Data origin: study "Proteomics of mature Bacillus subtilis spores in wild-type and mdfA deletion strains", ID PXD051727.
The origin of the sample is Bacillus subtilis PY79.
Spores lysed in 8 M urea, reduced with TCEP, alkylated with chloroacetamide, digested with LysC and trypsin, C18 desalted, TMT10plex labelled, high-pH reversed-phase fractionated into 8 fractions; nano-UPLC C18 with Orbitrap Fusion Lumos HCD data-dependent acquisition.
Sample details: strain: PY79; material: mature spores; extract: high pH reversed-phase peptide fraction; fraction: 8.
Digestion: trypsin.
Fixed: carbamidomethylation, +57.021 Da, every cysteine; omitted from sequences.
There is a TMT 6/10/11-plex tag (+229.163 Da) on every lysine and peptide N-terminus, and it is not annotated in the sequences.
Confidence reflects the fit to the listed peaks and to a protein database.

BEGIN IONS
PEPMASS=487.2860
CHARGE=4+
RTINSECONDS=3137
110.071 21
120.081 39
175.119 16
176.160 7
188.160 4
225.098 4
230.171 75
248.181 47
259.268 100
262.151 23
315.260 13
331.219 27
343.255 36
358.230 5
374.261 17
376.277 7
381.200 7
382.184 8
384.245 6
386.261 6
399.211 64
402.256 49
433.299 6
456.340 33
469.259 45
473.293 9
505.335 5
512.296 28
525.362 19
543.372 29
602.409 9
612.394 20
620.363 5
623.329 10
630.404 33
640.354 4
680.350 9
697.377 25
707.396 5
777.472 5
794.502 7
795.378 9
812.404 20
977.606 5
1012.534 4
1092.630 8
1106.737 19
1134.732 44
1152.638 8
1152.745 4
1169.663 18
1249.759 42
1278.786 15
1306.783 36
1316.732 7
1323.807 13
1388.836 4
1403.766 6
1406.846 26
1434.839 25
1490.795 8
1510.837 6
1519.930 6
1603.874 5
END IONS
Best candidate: LLSSFKN(deam)GQIHSR - 99%
Modified residues: deamidation on N7
Theoretical neutral mass: 1945.1151 Da
Mass error: -0.1 ppm
Intensity explained: 69%
Cleavages seen: 12 of 12
Precursor neutral mass: 1945.115 Da
Residues the ladder does not order: none
Labelled peaks: [(110.071, "imm. H"), (120.081, "imm. F"), (175.119, "y1"), (225.098, "internal HS"), (230.171, "whole tag"), (262.151, "y2"), (315.260, "a1"), (343.255, "b1"), (381.200, "y3-H2O"), (382.184, "y3-NH3"), (399.211, "y3"), (456.340, "b2"), (473.293, "internal KN(deam)"), (505.335, "internal FK"), (512.296, "y4"), (525.362, "b3-H2O"), (543.372, "b3"), (602.409, "a4"), (612.394, "b4-H2O"), (620.363, "internal FKN(deam)"), (623.329, "y5-NH3"), (630.404, "b4"), (640.354, "y5"), (680.350, "y6-NH3"), (697.377, "y6"), (707.396, "internal SFKN(deam)"), (777.472, "b5"), (795.378, "y7-NH3"), (812.404, "y7"), (1106.737, "a6"), (1134.732, "b6"), (1152.638, "y8-NH3"), (1169.663, "y8"), (1249.759, "b7"), (1278.786, "a8"), (1306.783, "b8"), (1316.732, "y9"), (1403.766, "y10"), (1406.846, "a9"), (1434.839, "b9"), (1490.795, "y11"), (1603.874, "y12")]